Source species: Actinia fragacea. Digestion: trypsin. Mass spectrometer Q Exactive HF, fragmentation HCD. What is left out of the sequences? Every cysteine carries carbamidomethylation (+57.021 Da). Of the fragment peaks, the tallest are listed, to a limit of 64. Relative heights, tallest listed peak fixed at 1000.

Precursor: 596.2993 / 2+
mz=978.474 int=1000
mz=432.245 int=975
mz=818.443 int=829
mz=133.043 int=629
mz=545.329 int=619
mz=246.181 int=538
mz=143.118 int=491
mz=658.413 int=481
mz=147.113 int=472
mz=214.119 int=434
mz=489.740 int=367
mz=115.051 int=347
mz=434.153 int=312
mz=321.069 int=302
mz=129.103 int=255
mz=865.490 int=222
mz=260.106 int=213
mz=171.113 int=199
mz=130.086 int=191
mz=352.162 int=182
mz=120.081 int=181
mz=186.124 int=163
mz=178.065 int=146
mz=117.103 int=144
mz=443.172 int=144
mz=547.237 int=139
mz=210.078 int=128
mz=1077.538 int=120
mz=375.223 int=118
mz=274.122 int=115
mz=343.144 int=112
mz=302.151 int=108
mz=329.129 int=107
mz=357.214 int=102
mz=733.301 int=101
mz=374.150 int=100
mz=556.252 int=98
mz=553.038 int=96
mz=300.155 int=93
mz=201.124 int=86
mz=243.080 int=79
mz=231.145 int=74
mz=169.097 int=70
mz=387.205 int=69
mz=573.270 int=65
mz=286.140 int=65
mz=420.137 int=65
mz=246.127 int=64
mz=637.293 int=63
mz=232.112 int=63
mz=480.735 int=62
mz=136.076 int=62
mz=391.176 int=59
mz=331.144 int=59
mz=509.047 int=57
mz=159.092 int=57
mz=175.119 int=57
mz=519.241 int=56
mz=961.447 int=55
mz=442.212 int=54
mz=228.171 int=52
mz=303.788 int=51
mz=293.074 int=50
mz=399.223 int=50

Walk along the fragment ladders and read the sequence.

Precursor record: m/z 596.2993 | charge 2+ | neutral mass 1190.584 Da.

y series, reading in from the C-terminus, initial value water plus a proton (19.018):
y1 147.113: +128.095 = K
y2 246.181: +99.068 = V
y3 375.223: +129.042 = E
y4 432.245: +57.022 = G
y5 545.329: +113.084 = L/I
y6 658.413: +113.084 = L/I
y7 818.443: +160.030 = C(+57.02)
y8 978.474: +160.031 = C(+57.02)
y9 1077.538: +99.064 = V
Delta mass, final y ion to intact peptide (MH+): 114.05 = maybe N, or G + G

b ladder, starting at 1.007 for a proton, read from the N-terminus:
b ion 115.051: +114.044 = maybe N, or G + G
b ion 214.119: +99.068 = V
b ion 374.150: +160.031 = C(+57.02)

Combined: {114.044}VCCLLGEVK. These steps give only the mass of each gap. I and L are not distinguished.

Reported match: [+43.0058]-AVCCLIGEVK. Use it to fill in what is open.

114.044: [+43.0058]-A, 114.043 by calculation
Total: 1190.579 Da calculated, 1190.584 Da from the precursor.

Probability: 85%
Peaks accounted for: y1 147.113; y2 246.181; y3 375.223; y4 432.245; y5 545.329; y6 658.413; y7 818.443; y8 978.474; y8++ 489.740; y9 1077.538; b1 115.051; b2 214.119; b3 374.150; y1-H2O 129.103; y1-NH3 130.086; y2-H2O 228.171; y3-H2O 357.214; y8-NH3 961.447; y8-H2O++ 480.735; a2 186.124; int. IG-CO 143.118; int. IG 171.113; int. VC-CO 232.112; int. CL-CO 246.127; int. VC 260.106; int. CL 274.122; int. GEV 286.140; int. CC-CO 293.074; int. IGE 300.155; int. CC 321.069; int. CLI 387.205; int. IGEV 399.223; int. VCC 420.137; int. CCL 434.153; int. CCLI 547.237; immonium C(cam) 133.043